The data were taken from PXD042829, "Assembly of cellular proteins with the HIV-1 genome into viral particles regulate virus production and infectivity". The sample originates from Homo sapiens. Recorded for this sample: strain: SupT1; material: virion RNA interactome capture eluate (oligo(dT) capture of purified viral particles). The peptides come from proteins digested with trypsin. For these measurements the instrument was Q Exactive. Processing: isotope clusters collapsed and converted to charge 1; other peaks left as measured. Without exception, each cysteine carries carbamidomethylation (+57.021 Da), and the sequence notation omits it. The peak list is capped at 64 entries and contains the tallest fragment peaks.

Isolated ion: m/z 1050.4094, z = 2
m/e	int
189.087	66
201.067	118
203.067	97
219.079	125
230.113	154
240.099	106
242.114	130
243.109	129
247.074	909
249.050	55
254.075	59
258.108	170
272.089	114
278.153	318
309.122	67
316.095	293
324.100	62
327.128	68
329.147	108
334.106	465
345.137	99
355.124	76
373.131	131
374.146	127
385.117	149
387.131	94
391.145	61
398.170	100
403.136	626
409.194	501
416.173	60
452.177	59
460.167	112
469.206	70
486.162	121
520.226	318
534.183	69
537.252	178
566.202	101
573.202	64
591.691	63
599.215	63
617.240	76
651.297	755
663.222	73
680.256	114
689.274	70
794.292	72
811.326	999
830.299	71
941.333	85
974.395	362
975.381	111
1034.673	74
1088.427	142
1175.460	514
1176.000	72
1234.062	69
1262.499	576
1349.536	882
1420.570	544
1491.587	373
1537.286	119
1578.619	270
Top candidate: MDSSTSAASSSNYCNQMMK
How sure: very high
Alternative assignments: none
Modifications: only the fixed ones
Mass error: -1.0 ppm
Share of listed intensity explained: 76%
Cleavages seen: 15 of 18
Source protein: Ribonuclease pancreatic (RNASE1, P61823)
Position in protein: 39-57
Protein's organism: Bos taurus
Specificity: one end was not made by the enzyme
Residues the ladder does not order: M1-D2, S4-T5, M18-K19
Ions assigned:
internal ST	189.087
internal DS	203.067
a2	219.079
internal SAA	230.113
internal NQ	243.109
b2	247.074
y2	278.153
b3-H2O	316.095
internal YC	324.100
b3	334.106
internal QMM	391.145
internal CNQ	403.136
y3	409.194
internal SSNY	452.177
y4-NH3	520.226
internal CNQM	534.183
y4	537.252
internal YCNQ	566.202
y5	651.297
b7	680.256
y6-NH3	794.292
y6	811.326
y7	974.395
y8	1088.427
y9	1175.460
y10	1262.499
y11	1349.536
y12	1420.570
y13	1491.587
y14	1578.619